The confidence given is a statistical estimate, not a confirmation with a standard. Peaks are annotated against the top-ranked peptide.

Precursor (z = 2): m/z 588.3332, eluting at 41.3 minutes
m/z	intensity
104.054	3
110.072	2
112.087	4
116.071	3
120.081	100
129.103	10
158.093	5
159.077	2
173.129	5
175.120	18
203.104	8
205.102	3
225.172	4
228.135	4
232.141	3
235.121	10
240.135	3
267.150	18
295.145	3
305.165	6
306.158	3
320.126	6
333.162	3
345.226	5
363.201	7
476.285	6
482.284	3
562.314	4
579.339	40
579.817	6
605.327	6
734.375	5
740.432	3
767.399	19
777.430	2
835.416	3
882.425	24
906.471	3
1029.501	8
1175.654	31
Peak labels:
| m/z | ion |
|---|---|
| 175.120 | y1 +R |
| 777.430 | y6 |
| 906.471 | y7 +E |
| 740.432 | b6 |
| 158.093 | y1-NH3 |
| 305.165 | y2-NH3 |
| 579.817 | precursor-NH3++ |
| 1175.654 | precursor |
| 112.087 | Imm-R-NH3 |
| 120.081 | Imm-F |
Rank 1: RIELVENFR
ID confidence: 50%
Competing matches: RIEIVENFR - 50%
Mass alone cannot separate the I and L versions.
Precursor neutral mass: 1174.652 Da
Looks chimeric with: FFDGMPHAVR/2 at m/z 588.79, with b2 295.145, y3 345.226, y4 482.284, y5 579.339, y7 767.399, y8 882.425

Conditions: Experimental condition: material: cell pellet. Enzyme used for proteolysis: trypsin. Spectra from Q Exactive.